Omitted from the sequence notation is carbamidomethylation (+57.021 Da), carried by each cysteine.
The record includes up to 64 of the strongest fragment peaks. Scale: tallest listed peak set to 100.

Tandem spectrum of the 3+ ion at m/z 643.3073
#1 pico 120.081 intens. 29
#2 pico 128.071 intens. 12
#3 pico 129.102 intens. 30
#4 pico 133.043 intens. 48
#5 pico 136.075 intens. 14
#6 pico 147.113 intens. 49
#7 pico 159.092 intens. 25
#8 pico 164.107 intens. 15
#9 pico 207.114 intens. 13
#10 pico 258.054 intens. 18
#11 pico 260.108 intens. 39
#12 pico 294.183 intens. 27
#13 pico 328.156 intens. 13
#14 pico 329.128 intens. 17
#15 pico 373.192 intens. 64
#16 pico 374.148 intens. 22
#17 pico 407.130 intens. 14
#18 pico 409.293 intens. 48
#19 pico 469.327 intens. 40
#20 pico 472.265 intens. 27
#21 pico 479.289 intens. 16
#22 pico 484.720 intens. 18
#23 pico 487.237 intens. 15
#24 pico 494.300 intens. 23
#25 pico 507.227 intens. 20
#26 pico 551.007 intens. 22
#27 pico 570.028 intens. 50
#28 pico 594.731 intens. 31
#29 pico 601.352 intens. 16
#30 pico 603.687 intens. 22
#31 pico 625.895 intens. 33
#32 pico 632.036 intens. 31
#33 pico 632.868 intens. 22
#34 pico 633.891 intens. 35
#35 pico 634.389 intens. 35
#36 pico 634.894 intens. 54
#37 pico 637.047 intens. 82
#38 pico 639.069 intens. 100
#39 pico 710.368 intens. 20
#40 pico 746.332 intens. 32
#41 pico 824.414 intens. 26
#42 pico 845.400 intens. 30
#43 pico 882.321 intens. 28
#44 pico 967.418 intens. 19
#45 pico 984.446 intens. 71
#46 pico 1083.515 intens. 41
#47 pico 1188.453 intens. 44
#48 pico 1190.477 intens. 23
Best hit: VCLVCNVVCNSETVFK
Confidence: confident, 99%
Modified residues: only the fixed ones
Elemental formula: C81H134N22O26S3
Error: -0.1 ppm
Matched intensity: 40%
Backbone bonds with an ion: 11 of 15
Neutral mass: 1926.900 Da
Stretches of unproven order: V1-C2, C5-N6, S11-E12, T13-V14
Peak assignments:
120.081,imm. F
129.102,y1-H2O+
133.043,imm. C(cam)
147.113,y1+
260.108,b2+
294.183,y2+
373.192,b3+
374.148,internal-VCN
472.265,b4+
487.237,internal-LVCN
494.300,y4+
710.368,y6+
746.332,b6+
824.414,y7+
845.400,b7+
967.418,y8-NH3+
984.446,y8+
1083.515,y9+

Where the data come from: The peptides come from proteins digested with trypsin. The mass spectrometer used was Orbitrap Exploris 480, with HCD as the fragmentation method.